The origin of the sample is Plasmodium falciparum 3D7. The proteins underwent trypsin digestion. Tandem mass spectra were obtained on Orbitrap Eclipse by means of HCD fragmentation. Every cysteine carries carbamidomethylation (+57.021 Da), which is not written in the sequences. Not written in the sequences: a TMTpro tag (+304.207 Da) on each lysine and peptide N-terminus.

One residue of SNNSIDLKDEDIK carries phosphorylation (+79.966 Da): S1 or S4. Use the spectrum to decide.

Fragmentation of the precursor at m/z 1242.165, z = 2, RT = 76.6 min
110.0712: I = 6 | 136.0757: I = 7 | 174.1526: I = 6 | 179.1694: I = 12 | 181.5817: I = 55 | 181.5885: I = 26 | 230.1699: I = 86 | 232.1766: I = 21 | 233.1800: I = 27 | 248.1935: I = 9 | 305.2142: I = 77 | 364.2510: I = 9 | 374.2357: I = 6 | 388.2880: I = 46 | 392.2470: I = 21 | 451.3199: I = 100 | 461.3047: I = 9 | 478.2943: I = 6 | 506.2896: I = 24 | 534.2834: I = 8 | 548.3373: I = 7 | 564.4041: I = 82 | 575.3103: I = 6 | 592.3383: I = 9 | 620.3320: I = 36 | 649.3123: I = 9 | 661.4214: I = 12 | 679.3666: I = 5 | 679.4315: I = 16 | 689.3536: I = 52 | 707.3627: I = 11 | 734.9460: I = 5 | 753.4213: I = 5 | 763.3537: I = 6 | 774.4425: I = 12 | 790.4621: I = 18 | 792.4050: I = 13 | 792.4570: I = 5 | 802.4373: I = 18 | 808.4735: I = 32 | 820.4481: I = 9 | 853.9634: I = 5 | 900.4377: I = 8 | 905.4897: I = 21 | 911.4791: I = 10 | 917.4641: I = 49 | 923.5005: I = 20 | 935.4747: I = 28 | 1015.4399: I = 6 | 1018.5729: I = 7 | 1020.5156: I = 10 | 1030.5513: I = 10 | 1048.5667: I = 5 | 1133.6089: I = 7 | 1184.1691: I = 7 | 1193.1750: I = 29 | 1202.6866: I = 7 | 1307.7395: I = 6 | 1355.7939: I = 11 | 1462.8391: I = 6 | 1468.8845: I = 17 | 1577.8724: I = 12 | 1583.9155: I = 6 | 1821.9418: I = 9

The modified site is S4, giving SNNS(ph)IDLKDEDIK. Evidence: b1 at 392.2470, b2 at 506.2896 and b3 at 620.3320. Fits S4. Does not fit S1.

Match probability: 99%
Labelled peaks: 451.3199 -> y1 +K, 564.4041 -> y2 +I, 679.4315 -> y3 +D, 808.4735 -> y4 +E, 923.5005 -> y5 +D, 1355.7939 -> y6 +K, 1468.8845 -> y7 +L, 734.9460 -> y7++, 1583.9155 -> y8 +D, 792.4570 -> y8++, 392.2470 -> b1 +S, 506.2896 -> b2 +N, 620.3320 -> b3 +N, 1015.4399 -> b6 +S(ph)ID, 661.4214 -> y3-H2O, 790.4621 -> y4-H2O, 905.4897 -> y5-H2O, 689.3536 -> b4-H3PO4, 802.4373 -> b5-H3PO4, 917.4641 -> b6-H3PO4, 1030.5513 -> b7-H3PO4, 1462.8391 -> b8-H3PO4, 1577.8724 -> b9-H3PO4, 853.9634 -> b10-H3PO4++, 1821.9418 -> b11-H3PO4, 911.4791 -> b11-H3PO4++, 364.2510 -> a1, 478.2943 -> a2, 592.3383 -> a3, 1193.1750 -> precursor-H3PO4++, 548.3373 -> int(KD), 792.4050 -> int(KDED), 305.2142 -> tag ion